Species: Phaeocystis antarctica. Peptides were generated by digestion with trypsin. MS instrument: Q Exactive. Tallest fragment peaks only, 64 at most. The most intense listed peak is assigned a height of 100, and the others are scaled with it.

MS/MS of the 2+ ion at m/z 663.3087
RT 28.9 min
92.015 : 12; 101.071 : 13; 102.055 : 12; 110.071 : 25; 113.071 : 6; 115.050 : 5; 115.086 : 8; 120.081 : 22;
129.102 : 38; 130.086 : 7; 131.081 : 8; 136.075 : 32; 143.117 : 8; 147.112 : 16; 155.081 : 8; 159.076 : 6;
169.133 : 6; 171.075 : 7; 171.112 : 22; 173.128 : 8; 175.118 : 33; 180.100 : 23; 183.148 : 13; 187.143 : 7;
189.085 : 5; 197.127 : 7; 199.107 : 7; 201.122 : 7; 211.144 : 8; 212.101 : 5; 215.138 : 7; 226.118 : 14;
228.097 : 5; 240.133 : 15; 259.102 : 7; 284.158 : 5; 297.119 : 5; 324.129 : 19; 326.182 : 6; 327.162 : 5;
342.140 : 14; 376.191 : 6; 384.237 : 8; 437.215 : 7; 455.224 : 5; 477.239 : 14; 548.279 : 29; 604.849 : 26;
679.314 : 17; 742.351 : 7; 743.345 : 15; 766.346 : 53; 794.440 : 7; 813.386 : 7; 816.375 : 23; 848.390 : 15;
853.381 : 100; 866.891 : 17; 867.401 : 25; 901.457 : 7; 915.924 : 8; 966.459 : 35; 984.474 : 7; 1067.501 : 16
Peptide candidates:
- GGGSTLSSMATNSR, very high
Molecular formula: C50H88N18O22S; Calculated monoisotopic mass: 1324.6041 Da; Explained intensity: 35%; Bonds covered: 10 of 13; Measured neutral mass: 1324.603 Da; Stretches of unproven order: G3-S4, N12-S13
Annotation: 175.118: y1; 376.191: y3; 477.239: y4; 548.279: y5; 679.314: y6; 766.346: y7; 853.381: y8; 966.459: y9; 1067.501: y10; 115.050: b2; 259.102: b4; 342.140: b5-H2O; 455.224: b6-H2O